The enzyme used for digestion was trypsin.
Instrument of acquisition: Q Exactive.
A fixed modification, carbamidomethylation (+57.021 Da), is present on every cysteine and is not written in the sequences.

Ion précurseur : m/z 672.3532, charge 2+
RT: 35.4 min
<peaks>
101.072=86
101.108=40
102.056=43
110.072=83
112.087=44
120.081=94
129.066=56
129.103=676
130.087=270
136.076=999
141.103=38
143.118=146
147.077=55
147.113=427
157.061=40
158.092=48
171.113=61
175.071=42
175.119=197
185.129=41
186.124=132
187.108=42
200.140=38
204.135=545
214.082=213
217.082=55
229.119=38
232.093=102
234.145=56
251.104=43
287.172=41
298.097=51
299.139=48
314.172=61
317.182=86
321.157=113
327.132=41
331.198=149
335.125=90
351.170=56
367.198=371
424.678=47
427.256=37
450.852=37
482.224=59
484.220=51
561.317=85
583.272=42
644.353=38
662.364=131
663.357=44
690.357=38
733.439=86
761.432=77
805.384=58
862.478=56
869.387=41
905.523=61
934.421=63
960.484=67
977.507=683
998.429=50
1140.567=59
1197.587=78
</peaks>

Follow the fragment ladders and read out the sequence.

Charge 2+ and m/z 672.3532 put the neutral mass of the precursor at 1342.692 Da.

The y series is read from the C-terminus and starts from water plus a proton (19.018):
y1 147.113: +128.095 = K
y2 204.135: +57.022 = G
y3 367.198: +163.063 = Y
y4 482.224: +115.026 = D
y5 583.272: +101.048 = T
Final y -> MH+: 760.43 = an unresolved gap

Reading from the N-terminal end, the b series starts at a proton (1.007):
b(n) 561.317: +560.310 = an unresolved gap
b(n) 662.364: +101.047 = T
b(n) 761.432: +99.068 = V
b(n) 862.478: +101.046 = T
b(n) 977.507: +115.029 = D
b(n) 1140.567: +163.060 = Y
b(n) 1197.587: +57.020 = G
(MH+ - H2O) less the final b ion: 128.10 = K

Reading, N- to C-terminus: [gap 560.310]TVTDYGK (unresolved stretches are given as masses).

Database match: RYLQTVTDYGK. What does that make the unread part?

560.310: RYLQ, 560.307 by calculation
The peptide's calculated mass is 1342.688 Da.

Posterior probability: 99%
Assigned peaks: 136.076 is imm Y, 977.507 is b8+, 129.103 is y1-H2O+, 204.135 is y2+, 147.113 is y1+, 367.198 is y3+, 130.087 is y1-NH3+, 186.124 is y2-H2O+, 662.364 is b5+, 733.439 is a6+, 101.072 is imm Q, 561.317 is b4+, 1197.587 is b10+, 761.432 is b6+, 960.484 is b8-NH3+, 482.224 is y4+, 1140.567 is b9+, 862.478 is b7+, 217.082 is int(TD), 112.087 is imm R-NH3, 583.272 is y5+, 187.108 is y2-NH3+, 101.108 is imm K, 644.353 is b5-H2O+